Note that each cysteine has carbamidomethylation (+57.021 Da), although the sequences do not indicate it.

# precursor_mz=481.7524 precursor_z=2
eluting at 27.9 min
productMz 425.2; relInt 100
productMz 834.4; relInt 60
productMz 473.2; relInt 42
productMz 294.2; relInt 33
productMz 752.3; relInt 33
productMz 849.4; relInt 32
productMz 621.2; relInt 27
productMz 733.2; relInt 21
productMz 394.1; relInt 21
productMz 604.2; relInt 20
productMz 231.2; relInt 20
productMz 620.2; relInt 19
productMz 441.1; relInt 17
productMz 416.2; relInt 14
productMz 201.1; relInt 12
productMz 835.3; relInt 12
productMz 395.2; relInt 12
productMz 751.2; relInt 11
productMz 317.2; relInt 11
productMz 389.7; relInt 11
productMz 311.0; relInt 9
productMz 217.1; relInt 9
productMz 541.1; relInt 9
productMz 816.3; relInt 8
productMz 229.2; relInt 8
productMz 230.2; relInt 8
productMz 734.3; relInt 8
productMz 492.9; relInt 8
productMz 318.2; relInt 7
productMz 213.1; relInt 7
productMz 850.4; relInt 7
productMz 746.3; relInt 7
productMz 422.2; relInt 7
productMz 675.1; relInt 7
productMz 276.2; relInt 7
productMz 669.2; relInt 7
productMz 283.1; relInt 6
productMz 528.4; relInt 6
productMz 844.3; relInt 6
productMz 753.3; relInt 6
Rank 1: KTEYFFK (prob. 0.99)
PTMs: none; Elemental formula: C48H67N9O12; Theoretical neutral mass: 961.4909 Da; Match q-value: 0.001; Order not fixed by the main ion series: none
Peaks accounted for: [(294.2, "y2 +FK"), (441.1, "y3 +F"), (604.2, "y4 +Y"), (733.2, "y5 +E"), (834.4, "y6 +T"), (669.2, "b5"), (816.3, "b6 +F"), (276.2, "y2-18"), (213.1, "b2-17"), (734.3, "y5 M+1"), (835.3, "y6 M+1")]

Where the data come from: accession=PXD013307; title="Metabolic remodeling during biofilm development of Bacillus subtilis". The analysed material came from Bacillus subtilis subsp. subtilis NCIB 3610 = ATCC 6051 = DSM 10. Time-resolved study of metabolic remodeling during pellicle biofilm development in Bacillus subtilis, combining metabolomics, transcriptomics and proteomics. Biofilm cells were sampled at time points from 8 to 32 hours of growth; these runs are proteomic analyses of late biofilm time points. Sample conditions: strain: NCIB 3610; material: pellicle biofilm cells; time: 32 h. Protein digestion was performed with trypsin. These are HCD spectra. Fragment masses are of low resolution, good to about 0.5 m/z.